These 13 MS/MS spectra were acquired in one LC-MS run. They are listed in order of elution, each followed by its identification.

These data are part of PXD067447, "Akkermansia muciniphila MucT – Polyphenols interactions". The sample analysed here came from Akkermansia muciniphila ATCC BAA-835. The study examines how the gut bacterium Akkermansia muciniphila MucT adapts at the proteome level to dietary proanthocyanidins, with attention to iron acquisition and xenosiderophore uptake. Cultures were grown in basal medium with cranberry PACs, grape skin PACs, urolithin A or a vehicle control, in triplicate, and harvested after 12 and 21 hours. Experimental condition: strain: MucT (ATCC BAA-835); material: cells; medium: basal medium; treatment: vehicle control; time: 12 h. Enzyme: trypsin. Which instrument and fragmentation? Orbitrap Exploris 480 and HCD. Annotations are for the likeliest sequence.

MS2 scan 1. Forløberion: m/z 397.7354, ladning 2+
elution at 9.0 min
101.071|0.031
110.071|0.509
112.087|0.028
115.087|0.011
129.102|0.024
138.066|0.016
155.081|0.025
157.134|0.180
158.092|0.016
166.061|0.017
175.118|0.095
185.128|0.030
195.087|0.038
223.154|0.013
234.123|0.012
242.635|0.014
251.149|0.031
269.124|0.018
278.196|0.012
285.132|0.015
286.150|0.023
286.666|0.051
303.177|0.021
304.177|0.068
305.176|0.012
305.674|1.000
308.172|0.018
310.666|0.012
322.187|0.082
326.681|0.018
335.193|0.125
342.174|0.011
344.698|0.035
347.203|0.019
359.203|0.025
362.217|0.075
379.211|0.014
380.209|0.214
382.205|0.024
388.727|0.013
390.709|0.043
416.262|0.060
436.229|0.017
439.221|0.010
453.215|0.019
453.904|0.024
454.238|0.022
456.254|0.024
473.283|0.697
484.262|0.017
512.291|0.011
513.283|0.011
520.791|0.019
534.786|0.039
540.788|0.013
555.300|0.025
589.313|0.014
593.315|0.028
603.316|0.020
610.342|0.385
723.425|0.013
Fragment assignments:
mz,ion
101.07,imm(Q)
110.07,imm(H)
112.09,imm(R-NH3)
157.13,a2
158.09,y1-NH3
175.12,y1
185.13,b2
195.09,internal HG
223.15,internal LH-CO
251.15,internal LH
286.15,y2-NH3
303.18,y2
304.18,b3-H2O
305.67,y5 2+
308.17,internal LHG
322.19,b3
362.22,y6 2+
379.21,b4
388.73,parent-H2O 2+
416.26,y3
436.23,internal HGLQ
456.25,y4-NH3
473.28,y4
593.32,y5-NH3
610.34,y5
723.43,y6
Candidate sequences:
1. ALHGLQR [confident, 99%]
Error: +0.5 ppm | Bonds covered: 6 of 6 | Order not fixed by the main ion series: none

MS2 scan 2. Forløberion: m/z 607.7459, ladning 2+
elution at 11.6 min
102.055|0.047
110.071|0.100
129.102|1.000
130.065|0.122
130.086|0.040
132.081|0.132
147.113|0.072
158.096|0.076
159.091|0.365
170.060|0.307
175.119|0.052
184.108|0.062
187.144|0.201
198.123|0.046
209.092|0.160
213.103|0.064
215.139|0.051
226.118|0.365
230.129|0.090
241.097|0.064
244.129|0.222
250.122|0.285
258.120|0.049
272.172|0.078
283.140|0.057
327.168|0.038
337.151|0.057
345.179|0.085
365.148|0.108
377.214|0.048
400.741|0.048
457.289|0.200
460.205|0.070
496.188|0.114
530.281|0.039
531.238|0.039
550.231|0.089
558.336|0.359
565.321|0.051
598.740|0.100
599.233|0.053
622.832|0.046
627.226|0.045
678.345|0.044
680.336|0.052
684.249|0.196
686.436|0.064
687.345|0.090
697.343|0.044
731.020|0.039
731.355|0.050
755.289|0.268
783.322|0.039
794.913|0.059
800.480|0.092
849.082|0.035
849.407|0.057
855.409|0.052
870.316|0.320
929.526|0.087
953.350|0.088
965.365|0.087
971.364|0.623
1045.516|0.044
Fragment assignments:
mz,ion
129.10,y1-H2O
130.09,y1-NH3
147.11,y1
226.12,b2-H2O
244.13,b2
250.12,y2
327.17,b3-H2O
345.18,b3
365.15,y3
460.21,b4
496.19,y4
531.24,b5
550.23,y10 2+
598.74,parent-H2O 2+
599.23,parent-NH3 2+
627.23,y5
684.25,y6
755.29,y7
870.32,y8
953.35,y9-H2O
965.37,b9
971.36,y9
Candidate sequences:
1. DKTDAGMMDCK [confident, 99%]
Error: -0.4 ppm | Bonds covered: 10 of 10 | Order not fixed by the main ion series: none

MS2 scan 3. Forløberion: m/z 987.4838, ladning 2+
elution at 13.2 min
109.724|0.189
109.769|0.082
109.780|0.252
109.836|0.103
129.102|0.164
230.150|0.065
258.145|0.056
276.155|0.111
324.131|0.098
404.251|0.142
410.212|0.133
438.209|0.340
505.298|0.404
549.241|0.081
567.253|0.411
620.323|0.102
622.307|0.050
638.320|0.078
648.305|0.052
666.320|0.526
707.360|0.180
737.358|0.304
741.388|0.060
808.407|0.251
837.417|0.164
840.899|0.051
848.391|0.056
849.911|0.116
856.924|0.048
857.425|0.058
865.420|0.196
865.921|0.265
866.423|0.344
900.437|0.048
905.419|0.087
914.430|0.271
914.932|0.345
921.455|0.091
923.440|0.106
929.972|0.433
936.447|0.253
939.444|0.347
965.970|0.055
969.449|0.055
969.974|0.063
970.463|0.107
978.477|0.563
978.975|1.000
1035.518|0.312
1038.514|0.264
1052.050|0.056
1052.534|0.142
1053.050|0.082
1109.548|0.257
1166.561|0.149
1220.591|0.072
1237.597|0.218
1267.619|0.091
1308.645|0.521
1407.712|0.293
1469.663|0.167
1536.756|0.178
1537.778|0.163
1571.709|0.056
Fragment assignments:
mz,ion
129.10,y1-H2O
230.15,internal TK
258.15,y2-H2O
276.16,y2
324.13,internal GHE
404.25,y3
410.21,a4
438.21,b4
505.30,y4
549.24,b5-H2O
567.25,b5
620.32,y5
638.32,a6
648.31,b6-H2O
666.32,b6
707.36,y6
737.36,b7
808.41,y7
837.42,y15 2+
840.90,b16-H2O 2+
848.39,b8-NH3
849.91,b16 2+
856.92,y16-H2O 2+
857.43,y16-H2O 2+ M+1
865.42,b8
865.92,y16 2+
866.42,y16 2+ M+1
905.42,b17-H2O 2+
914.43,b17 2+
914.93,b17 2+ M+1
921.46,y17-NH3 2+
929.97,y17 2+
936.45,b9
939.44,y8
978.48,parent-H2O 2+
978.98,parent-NH3 2+
1035.52,b10
1038.51,y9
1109.55,y10
1166.56,b11
1220.59,y11-NH3
1237.60,y11
1267.62,b12
1308.65,y12
1407.71,y13
1469.66,b14
1536.76,y14
Candidate sequences:
1. DKGHEVAQAVMTSDTKEK [confident, 99%]
Error: +0.3 ppm | Bonds covered: 17 of 17 | Order not fixed by the main ion series: none

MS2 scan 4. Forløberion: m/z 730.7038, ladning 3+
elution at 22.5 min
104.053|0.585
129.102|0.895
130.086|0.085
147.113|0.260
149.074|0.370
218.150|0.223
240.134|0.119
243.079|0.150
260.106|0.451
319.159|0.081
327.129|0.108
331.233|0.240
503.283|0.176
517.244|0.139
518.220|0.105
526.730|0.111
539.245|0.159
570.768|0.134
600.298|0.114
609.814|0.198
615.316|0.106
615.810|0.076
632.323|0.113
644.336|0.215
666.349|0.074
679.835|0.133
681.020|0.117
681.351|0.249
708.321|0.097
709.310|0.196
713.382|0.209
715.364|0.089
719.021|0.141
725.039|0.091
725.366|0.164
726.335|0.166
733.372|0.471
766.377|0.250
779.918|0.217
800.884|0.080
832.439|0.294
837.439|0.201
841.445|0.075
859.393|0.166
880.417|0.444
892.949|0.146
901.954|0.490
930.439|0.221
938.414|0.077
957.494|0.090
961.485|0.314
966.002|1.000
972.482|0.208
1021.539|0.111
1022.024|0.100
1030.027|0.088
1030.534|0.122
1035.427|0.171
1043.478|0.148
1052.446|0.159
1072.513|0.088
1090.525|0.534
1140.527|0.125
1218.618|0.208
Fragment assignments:
mz,ion
104.05,imm(M)
129.10,y1-H2O
130.09,y1-NH3
147.11,y1
218.15,y2
243.08,b2-NH3
260.11,b2
331.23,y3
503.28,y5
517.24,b4
609.81,y11 2+
615.32,b11 2+
632.32,y6
644.34,y18 3+
679.84,b12 2+
715.36,y7-H2O
733.37,y7
779.92,y15 2+
832.44,y8
837.44,y16 2+
859.39,b8
892.95,y17-H2O 2+
901.95,y17 2+
930.44,b17 2+
957.49,y18-NH3 2+
961.49,y9
966.00,y18 2+
972.48,b9
1030.03,y19 2+
1030.53,y19 2+ M+1
1072.51,y10-H2O
1090.53,y10
1218.62,y11
Candidate sequences:
1. MQKEDGGLLKEEVTEGDIAK [confident, 99%]
Error: +0.5 ppm | Bonds covered: 16 of 19 | Order not fixed by the main ion series: G6-L8, G16-D17
Further peaks fit a co-eluting peptide: QQNHFAPDNPYNGGIGYGDK [z=3] - y3 319.16, y5 539.25, b6 726.34, y8 766.38, y9 880.42, b8 938.41, y10 1043.48, y11 1140.53

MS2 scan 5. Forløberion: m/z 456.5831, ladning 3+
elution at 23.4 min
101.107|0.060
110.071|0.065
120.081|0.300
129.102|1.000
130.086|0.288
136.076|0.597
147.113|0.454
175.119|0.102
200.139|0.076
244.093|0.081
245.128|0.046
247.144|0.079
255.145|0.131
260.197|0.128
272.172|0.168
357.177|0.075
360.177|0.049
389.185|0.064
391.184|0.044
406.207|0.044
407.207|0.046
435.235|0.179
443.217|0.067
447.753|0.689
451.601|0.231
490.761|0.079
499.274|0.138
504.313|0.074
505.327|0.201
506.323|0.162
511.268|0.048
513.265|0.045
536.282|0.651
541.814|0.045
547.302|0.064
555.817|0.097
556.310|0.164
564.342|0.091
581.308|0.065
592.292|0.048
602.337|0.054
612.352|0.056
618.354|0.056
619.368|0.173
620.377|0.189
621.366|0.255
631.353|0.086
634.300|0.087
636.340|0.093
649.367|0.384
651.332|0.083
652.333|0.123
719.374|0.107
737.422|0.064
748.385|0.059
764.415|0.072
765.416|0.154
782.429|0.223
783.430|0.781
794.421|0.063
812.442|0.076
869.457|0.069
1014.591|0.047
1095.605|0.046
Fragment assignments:
mz,ion
101.11,imm(K)
136.08,imm(Y)
175.12,y1
200.14,b2
255.15,y2-NH3
272.17,y2
357.18,internal DQL
435.24,y3
536.28,y4
556.31,b5
631.35,y5-H2O
649.37,y5
719.37,b6
794.42,y6-H2O
Candidate sequences:
1. AKDQLYLTYPR [confident, 99%]
Error: +2.2 ppm | Bonds covered: 7 of 10 | Order not fixed by the main ion series: A1-K2, D3-L5

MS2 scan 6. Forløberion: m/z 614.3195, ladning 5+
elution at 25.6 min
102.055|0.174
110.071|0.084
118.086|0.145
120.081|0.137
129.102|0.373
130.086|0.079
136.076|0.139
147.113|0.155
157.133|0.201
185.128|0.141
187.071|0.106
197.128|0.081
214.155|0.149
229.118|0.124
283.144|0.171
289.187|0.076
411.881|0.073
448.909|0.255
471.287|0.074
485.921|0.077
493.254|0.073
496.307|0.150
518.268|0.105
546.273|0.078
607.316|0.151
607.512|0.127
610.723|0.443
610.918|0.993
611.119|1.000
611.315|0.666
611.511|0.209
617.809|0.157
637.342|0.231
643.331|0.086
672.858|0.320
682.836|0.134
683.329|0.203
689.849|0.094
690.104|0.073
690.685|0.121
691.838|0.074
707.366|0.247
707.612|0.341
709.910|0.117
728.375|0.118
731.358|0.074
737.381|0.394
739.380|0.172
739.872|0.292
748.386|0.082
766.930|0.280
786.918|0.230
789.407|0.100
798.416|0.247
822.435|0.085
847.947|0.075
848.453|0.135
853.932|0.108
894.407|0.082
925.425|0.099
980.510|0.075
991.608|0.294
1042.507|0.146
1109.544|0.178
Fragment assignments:
mz,ion
102.06,imm(E)
110.07,imm(H)
129.10,y1-H2O
130.09,y1-NH3
147.11,y1
157.13,internal LA-CO
185.13,internal LA
187.07,internal GE
214.16,a2
229.12,internal VE
289.19,y3
448.91,y13 3+
610.72,parent-H2O 5+
610.92,parent-NH3 5+
611.12,parent-NH3 5+ M+1
611.32,parent-NH3 5+ M+2
611.51,parent-NH3 5+ M+3
617.81,b11-NH3 2+
637.34,y12 2+
672.86,y13 2+
682.84,b12-H2O 2+
683.33,b12-NH3 2+
691.84,b12 2+
728.38,y14-H2O 2+
737.38,y14 2+
739.38,b13-H2O 2+
739.87,b13-NH3 2+
748.39,b13 2+
786.92,y15 2+
789.41,b14-NH3 2+
853.93,b15-NH3 2+
980.51,y27 3+
Candidate sequences:
1. QLASVKEQTHEMLVEAGEKGQEKIDAAK [fairly confident, 90%]
Error: -1.4 ppm | Bonds covered: 8 of 27 | Order not fixed by the main ion series: L2-M12, G17-D25

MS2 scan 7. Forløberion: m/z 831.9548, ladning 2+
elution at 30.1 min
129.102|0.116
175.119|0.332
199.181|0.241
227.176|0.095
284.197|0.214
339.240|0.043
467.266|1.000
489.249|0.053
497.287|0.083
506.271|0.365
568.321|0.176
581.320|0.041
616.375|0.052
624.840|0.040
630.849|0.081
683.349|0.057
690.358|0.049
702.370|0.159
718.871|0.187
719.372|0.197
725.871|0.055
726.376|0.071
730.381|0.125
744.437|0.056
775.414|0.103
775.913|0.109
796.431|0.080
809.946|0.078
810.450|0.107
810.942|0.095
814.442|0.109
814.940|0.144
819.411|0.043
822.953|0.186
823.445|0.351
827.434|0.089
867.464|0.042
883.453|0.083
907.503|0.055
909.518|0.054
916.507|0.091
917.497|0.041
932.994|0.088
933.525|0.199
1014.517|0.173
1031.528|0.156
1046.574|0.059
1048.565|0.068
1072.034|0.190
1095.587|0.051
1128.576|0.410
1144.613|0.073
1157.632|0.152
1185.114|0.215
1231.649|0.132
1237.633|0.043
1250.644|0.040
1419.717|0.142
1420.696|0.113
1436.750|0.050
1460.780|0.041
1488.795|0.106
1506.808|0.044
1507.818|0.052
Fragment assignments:
mz,ion
175.12,y1
284.20,b3
497.29,y4
568.32,y5
683.35,y6
690.36,y12 2+
725.87,y13 2+
726.38,y13 2+ M+1
775.41,y14 2+
775.91,y14 2+ M+1
796.43,y7
822.95,parent-H2O 2+
823.45,parent-NH3 2+
867.46,b8
909.52,y8
1046.57,y9
1095.59,b10
1488.80,b14
Candidate sequences:
1. IVAEGFHLLDAPPQR [confident, 99%]
Error: +3.7 ppm | Bonds covered: 10 of 14 | Order not fixed by the main ion series: E4-F6, P12-Q14
Further peaks fit a co-eluting peptide: LIGMSIDTLGRPAYR [z=2] - b2 227.18, y4 506.27, b7 730.38, y8 933.53, b11 1157.63

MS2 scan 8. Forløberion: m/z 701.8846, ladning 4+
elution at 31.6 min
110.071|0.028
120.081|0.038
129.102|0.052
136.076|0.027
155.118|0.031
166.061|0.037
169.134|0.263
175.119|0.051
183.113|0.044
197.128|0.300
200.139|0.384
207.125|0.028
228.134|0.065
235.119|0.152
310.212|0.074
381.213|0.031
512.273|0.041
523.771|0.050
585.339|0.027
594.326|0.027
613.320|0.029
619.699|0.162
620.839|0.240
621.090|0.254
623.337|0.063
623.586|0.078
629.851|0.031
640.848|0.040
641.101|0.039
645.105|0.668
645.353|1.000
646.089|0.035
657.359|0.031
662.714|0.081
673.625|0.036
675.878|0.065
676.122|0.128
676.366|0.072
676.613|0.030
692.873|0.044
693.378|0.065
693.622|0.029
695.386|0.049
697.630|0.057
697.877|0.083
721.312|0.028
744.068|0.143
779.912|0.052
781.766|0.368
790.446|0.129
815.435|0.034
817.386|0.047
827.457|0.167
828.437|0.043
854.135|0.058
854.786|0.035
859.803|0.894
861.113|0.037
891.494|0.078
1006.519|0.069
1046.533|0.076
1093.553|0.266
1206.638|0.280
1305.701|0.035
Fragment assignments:
mz,ion
110.07,imm(H)
136.08,imm(Y)
175.12,y1
200.14,a2
228.13,b2
585.34,y11 2+
619.70,y17 3+
620.84,y22 4+
621.09,y22 4+ M+1
645.11,y23 4+
645.35,y23 4+ M+1
662.71,y18 3+
695.39,y13 2+
697.63,parent-NH3 4+
697.88,parent-NH3 4+ M+1
721.31,internal PHLEDE
744.07,b20 3+
781.77,b21 3+
827.46,y22 3+
859.80,y23 3+
1206.64,b22-H2O 2+
Candidate sequences:
1. NLPHLEDEVRVIGYPIGGNRLSVTR [fairly confident, 90%]
Error: -0.0 ppm | Bonds covered: 9 of 24 | Order not fixed by the main ion series: N1-L2, H4-D7, V9-I12, G13-Y14, P15-R20, S22-T24

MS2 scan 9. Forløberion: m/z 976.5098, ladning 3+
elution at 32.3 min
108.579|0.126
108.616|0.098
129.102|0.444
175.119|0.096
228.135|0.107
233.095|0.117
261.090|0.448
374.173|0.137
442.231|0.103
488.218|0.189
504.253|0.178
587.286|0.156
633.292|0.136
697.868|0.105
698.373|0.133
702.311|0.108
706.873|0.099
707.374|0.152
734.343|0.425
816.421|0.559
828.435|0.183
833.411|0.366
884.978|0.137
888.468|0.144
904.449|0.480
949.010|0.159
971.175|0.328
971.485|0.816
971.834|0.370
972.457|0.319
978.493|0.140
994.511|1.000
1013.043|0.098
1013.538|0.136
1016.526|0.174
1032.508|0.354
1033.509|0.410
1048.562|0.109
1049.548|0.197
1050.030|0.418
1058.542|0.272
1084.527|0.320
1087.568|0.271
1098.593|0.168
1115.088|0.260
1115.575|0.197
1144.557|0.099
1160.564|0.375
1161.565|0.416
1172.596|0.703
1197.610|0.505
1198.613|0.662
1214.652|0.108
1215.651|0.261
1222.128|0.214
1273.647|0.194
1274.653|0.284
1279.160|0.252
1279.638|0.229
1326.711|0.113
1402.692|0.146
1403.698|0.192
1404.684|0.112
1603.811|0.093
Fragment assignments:
mz,ion
175.12,y1
504.25,y4
633.29,y5
697.87,b12-H2O 2+
698.37,b12-H2O 2+ M+1
706.87,b12 2+
707.37,b12 2+ M+1
734.34,y6
833.41,y7
904.45,y8
1032.51,y9
1033.51,y9 M+1
1084.53,b9
1160.56,y10
1161.57,y10 M+1
1197.61,b10
1198.61,b10 M+1
1273.65,y11
1274.65,y11 M+1
1402.69,y12
1403.70,y12 M+1
Candidate sequences:
1. VIQDRDEDILKSLEIQQAVTENQSR [confident, 99%]
Error: +2.7 ppm | Bonds covered: 13 of 24 | Order not fixed by the main ion series: V1-I9, K11-S12, N22-S24

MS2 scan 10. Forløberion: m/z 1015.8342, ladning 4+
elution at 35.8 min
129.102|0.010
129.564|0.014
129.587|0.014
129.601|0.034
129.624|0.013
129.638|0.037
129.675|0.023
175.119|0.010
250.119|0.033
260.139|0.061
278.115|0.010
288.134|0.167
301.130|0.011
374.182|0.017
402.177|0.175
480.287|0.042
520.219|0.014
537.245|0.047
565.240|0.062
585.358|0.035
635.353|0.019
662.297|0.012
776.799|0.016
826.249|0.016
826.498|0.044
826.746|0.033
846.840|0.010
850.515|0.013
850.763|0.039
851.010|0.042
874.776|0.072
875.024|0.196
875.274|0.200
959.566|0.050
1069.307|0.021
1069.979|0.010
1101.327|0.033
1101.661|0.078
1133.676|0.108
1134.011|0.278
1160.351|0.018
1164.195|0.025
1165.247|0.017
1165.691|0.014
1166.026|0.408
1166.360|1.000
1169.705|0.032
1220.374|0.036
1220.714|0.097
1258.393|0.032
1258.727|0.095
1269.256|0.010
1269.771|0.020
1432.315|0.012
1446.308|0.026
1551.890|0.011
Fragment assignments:
mz,ion
175.12,y1
260.14,a2
288.13,b2
374.18,a3
402.18,b3
480.29,y8 2+
537.25,a4
565.24,b4
585.36,y10 2+
635.35,y5
662.30,b5
959.57,y8
1101.33,y30 3+
1101.66,y30 3+ M+1
1133.68,y31 3+
1134.01,y31 3+ M+1
1166.03,y32 3+
1166.36,y32 3+ M+1
1169.71,y10
1220.37,y33 3+
1220.71,y33 3+ M+1
1258.39,y34 3+
1258.73,y34 3+ M+1
1446.31,b26 2+
Candidate sequences:
1. TWNYPPPPVIIRPQPPPPRPVPPSPIPLPVKPSLYR [fairly confident, 90%]
Error: +2.4 ppm | Bonds covered: 9 of 35 | Order not fixed by the main ion series: T1-W2, P7-I26, P27-L28, P29-K31, P32-Y35

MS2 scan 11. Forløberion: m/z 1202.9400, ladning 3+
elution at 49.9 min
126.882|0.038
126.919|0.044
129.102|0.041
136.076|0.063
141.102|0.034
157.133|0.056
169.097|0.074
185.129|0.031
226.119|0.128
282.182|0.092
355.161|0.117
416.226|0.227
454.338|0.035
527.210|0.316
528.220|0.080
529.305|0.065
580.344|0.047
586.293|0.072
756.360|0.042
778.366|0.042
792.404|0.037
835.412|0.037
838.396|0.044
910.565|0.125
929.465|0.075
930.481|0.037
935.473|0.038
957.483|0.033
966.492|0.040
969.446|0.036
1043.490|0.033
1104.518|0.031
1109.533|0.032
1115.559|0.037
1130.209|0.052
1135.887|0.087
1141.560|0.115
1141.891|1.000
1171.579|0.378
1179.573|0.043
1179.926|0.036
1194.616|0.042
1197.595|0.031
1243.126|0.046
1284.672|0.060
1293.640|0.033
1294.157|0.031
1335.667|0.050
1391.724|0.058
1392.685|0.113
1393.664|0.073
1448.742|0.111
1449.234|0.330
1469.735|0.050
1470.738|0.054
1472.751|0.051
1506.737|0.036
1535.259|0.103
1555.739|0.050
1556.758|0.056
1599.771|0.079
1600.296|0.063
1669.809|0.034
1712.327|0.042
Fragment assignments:
mz,ion
129.10,y1-H2O
136.08,imm(Y)
157.13,a2
185.13,b2
282.18,b3
778.37,y14 2+
792.40,y7
929.47,y8
1141.56,y31 3+
1335.67,y12
1391.72,b13-H2O
1392.69,y13
1448.74,y26 2+
1449.23,y26 2+ M+1
1555.74,y14
Candidate sequences:
1. ALPQEGDPTLMQKIGDMILYGGSYVHETASKEK [fairly confident, 90%]
Error: +6.5 ppm | Bonds covered: 8 of 32 | Order not fixed by the main ion series: A1-L2, Q4-D7, P8-L19, G22-V25, E27-K33

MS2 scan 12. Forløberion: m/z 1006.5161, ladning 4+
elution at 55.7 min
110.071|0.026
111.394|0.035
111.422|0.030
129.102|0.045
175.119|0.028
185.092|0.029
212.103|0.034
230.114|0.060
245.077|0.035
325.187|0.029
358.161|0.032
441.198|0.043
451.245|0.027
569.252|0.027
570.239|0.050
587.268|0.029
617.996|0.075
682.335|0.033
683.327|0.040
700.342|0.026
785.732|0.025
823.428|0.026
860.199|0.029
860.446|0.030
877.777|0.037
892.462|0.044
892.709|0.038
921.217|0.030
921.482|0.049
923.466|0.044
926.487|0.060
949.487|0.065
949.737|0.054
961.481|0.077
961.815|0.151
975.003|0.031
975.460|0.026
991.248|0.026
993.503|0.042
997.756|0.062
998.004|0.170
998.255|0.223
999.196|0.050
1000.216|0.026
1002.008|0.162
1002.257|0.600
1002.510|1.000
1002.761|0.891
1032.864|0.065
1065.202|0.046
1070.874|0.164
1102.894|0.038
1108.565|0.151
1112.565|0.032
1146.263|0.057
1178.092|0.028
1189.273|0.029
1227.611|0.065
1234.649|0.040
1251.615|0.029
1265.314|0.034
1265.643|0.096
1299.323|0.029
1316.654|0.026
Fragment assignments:
mz,ion
110.07,imm(H)
175.12,y1
212.10,b2-H2O
230.11,b2
325.19,b3-H2O
358.16,internal IDE
441.20,b4-NH3
451.25,y7 2+
569.25,b5-H2O
570.24,b5-NH3
587.27,b5
618.00,y16 3+
682.34,b6-H2O
683.33,b6-NH3
785.73,y21 3+
823.43,y22 3+
877.78,y23 3+
923.47,y24 3+
926.49,y16 2+
961.48,y25 3+
961.82,y25 3+ M+1
975.00,y17-H2O 2+
1002.01,parent-H2O 4+
1002.26,parent-NH3 4+
1002.51,parent-NH3 4+ M+1
1002.76,parent-NH3 4+ M+2
1032.86,y27 3+
1070.87,y28 3+
1108.57,y29 3+
1146.26,y30 3+
1178.09,y21 2+
1189.27,y31 3+
1227.61,y32 3+
1265.31,y33 3+
1265.64,y33 3+ M+1
Candidate sequences:
1. QTIDELLNTINHYLGMSIDLGRAPTPEEIEEARQR [fairly confident, 90%]
Error: +4.6 ppm | Bonds covered: 15 of 34 | Order not fixed by the main ion series: Q1-T2, T9-I10, G15-D19, L20-E28, I29-Q34

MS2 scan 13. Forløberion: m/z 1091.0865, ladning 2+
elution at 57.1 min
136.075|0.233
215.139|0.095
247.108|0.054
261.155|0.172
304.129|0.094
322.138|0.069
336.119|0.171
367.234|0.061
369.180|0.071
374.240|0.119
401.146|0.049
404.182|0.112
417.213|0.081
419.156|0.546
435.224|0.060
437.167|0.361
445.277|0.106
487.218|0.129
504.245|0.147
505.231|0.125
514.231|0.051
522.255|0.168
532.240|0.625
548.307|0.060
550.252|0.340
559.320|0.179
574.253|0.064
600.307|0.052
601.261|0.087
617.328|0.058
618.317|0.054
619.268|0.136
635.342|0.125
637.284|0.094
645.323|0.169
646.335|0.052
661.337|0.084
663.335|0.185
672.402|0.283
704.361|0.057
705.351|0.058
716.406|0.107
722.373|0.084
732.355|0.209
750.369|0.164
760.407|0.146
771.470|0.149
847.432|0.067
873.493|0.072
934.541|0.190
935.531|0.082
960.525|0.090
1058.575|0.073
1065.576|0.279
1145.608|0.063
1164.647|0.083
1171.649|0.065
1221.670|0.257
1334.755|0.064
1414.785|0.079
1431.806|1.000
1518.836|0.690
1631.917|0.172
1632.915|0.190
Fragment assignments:
mz,ion
136.08,imm(Y)
215.14,internal TL
261.16,y3
304.13,internal GYT-H2O
322.14,internal GYT
336.12,b3
367.23,internal PLGV
374.24,y4
419.16,b4-H2O
435.22,internal GYTL
437.17,b4
445.28,y5
522.26,a5
532.24,b5-H2O
550.25,b5
559.32,y6
635.34,a6
645.32,b6-H2O
661.34,internal PLGVMY
663.34,b6
672.40,y7
716.41,y14 2+
722.37,a7
732.36,b7-H2O
750.37,b7
771.47,y8
934.54,y9
1065.58,y10
1164.65,y11
1221.67,y12
1334.76,y13
1414.79,y14-NH3
1431.81,y14
1518.84,y15
1631.92,y16
1632.92,y16 M+1
Candidate sequences:
1. DGYTLLSPLGVMYVLNALGGK [confident, 99%]
Error: +1.5 ppm | Bonds covered: 16 of 20 | Order not fixed by the main ion series: D1-Y3, G19-K21